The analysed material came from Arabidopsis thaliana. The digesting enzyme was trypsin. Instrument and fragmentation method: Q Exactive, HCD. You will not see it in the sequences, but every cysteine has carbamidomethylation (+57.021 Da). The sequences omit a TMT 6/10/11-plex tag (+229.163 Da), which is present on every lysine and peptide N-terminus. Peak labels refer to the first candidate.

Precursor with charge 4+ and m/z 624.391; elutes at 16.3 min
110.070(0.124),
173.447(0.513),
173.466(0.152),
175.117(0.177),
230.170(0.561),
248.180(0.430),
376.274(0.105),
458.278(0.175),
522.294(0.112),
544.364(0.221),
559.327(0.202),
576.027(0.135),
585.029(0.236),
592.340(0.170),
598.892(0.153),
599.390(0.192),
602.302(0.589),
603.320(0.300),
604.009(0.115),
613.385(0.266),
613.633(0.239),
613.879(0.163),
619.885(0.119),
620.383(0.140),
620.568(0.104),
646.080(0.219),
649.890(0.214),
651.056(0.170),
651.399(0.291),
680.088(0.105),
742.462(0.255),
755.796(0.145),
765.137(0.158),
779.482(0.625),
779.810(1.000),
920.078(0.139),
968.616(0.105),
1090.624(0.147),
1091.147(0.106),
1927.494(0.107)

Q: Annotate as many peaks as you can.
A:
ion	m/z
y1	376.27
y3	544.36
y5	742.46
y7++	598.89
y11++	920.08
y12++	968.62
y12+++	646.08
b2	458.28
b3	559.33
b8++	649.89
b10+++	585.03
b12+++	651.06
precursor-H2O++++	619.89
tag ion	230.17
y7++ isotope	599.39

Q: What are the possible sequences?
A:
1) VETPPSTKPKPTPAK | near certain

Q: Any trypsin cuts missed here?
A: Missed cleavages: none.

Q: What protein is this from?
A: Protein TIC 40, chloroplastic (TIC40, Q9FMD5), residues 196 to 210 (other genes whose proteins hold it: 2).

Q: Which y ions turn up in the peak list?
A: y1, y3, y5, y7, y11 and y12.